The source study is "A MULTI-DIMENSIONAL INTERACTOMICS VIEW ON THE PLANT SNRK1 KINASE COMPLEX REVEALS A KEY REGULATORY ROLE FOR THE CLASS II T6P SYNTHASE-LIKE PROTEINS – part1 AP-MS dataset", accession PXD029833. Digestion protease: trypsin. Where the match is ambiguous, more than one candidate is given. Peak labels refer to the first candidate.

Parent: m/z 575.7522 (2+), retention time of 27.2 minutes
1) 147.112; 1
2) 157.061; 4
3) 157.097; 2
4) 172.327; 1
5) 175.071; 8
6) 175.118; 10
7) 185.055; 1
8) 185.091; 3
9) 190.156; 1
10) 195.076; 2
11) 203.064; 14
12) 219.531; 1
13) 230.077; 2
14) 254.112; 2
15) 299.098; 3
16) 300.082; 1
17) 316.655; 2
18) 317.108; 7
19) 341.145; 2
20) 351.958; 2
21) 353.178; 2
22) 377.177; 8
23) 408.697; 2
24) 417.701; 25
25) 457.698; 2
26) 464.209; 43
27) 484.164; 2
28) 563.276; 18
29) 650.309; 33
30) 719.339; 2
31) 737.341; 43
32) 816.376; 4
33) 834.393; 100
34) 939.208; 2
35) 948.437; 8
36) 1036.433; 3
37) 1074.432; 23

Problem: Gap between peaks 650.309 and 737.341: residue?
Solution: That is a gap of 87.032, so it matches serine (S) (residue mass 87.032).

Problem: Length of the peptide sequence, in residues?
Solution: Length: 11 residues.

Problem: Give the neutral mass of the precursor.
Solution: 1149.490 Da, the result of (m/z minus 1.00728) times 2.

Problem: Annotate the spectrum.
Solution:
175.12,y_1
377.18,y_3
464.21,y_4
563.28,y_5
650.31,y_6
737.34,y_7
834.39,y_8
417.70,y_8++
948.44,y_9
203.06,b_2
317.11,b_3
316.66,y_6-H2O++
816.38,y_8-H2O
408.70,y_8-H2O++
185.06,b_2-H2O
299.10,b_3-H2O
300.08,b_3-NH3
484.16,b_5-NH3
175.07,a_2
157.10,int PS-CO
185.09,int PS
230.08,int DN

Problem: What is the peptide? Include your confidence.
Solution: {"SDNPSSVSSDR": 0.99}

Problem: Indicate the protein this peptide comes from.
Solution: Probable alpha,alpha-trehalose-phosphate synthase [UDP-forming] 7 (TPS7, Q9LMI0), residues 50 to 60.